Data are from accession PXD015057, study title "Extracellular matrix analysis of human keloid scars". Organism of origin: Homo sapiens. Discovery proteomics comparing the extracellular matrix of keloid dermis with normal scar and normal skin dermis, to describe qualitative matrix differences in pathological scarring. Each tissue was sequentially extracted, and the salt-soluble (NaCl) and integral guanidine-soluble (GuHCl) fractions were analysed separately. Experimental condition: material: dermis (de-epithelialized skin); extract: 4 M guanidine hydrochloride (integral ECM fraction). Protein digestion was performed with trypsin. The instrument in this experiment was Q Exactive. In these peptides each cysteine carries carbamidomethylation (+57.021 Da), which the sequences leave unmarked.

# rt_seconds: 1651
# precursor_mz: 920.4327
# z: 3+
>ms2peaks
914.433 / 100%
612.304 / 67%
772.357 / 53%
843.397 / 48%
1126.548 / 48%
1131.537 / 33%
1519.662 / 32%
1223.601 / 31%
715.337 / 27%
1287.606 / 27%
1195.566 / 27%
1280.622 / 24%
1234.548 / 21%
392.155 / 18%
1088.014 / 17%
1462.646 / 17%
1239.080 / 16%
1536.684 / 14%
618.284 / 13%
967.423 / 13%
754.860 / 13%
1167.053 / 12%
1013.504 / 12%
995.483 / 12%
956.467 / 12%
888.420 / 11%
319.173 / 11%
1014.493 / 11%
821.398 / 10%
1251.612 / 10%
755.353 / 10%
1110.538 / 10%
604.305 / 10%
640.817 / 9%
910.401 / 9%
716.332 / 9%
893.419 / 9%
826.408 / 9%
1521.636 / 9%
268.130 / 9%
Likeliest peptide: QGPSGASGERGPP[Oxidation]GPMGPP[Oxidation]GLAGPP[Oxidation]GESGR
Probability: 70%
Other possibilities: something unlisted (30%)
Measured neutral mass: 2758.276 Da
Fragment assignments: 268.130 (int GPP[Oxidation]), 319.173 (y3+), 612.304 (y13++), 618.284 (y6+), 640.817 (y14++), 715.337 (y7+), 754.860 (y16++), 772.357 (y8+), 843.397 (y9+), 888.420 (y19++), 910.401 (b10-NH3+), 914.433 (parent-H2O+++), 967.423 (b11-NH3+), 995.483 (y11-H2O+), 1013.504 (y11+), 1088.014 (y23++), 1126.548 (y12+), 1131.537 (y24++), 1167.053 (y25++), 1195.566 (y26++), 1223.601 (y13+), 1234.548 (b14-NH3+), 1239.080 (y27++), 1280.622 (y14+), 1287.606 (y28++), 1462.646 (b16-NH3+), 1519.662 (b17-NH3+), 1536.684 (b17+)